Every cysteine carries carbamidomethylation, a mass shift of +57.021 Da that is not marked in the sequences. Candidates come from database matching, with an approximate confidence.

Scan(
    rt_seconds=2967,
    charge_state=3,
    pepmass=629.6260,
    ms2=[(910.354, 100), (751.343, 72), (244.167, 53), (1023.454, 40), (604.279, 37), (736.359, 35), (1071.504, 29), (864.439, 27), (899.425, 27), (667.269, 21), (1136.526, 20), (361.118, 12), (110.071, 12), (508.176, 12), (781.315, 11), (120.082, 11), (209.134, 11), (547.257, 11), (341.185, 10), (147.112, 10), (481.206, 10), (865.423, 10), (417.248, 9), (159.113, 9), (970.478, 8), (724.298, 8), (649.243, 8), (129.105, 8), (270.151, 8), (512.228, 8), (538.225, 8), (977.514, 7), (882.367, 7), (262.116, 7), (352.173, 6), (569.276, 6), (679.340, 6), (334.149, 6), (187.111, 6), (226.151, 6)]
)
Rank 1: HVDEGEGGEIIFGGMDPK - 99%
Modified residues: none
Observed mass: 1885.856 Da
Order taken from the database: H1-E4, G14-D16
Peak labels: b(9)+ = 910.354, y(7)+ = 751.343, y(2)+ = 244.167, b(10)+ = 1023.454, y(6)+ = 604.279, y(8)+ = 864.439, b(6)+ = 667.269, b(11)+ = 1136.526, GGMD internal = 361.118, imm H = 110.071, b(8)+ = 781.315, imm F = 120.082, y(5)+ = 547.257, y(3)-H2O+ = 341.185, y(1)+ = 147.112, b(4)+ = 481.206, b(7)+ = 724.298, b(10)++ = 512.228, b(5)+ = 538.225, y(9)+ = 977.514, a(9)+ = 882.367, b(3)-H2O+ = 334.149

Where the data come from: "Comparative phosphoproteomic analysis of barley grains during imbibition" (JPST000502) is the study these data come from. Experimental condition: organism: Hordeum vulgare; strain: Golden Promise; material: embryo; extract: phosphopeptide enrichment (HAMMOC, titania). For digestion, trypsin was used. Acquisition instrument: TripleTOF 5600.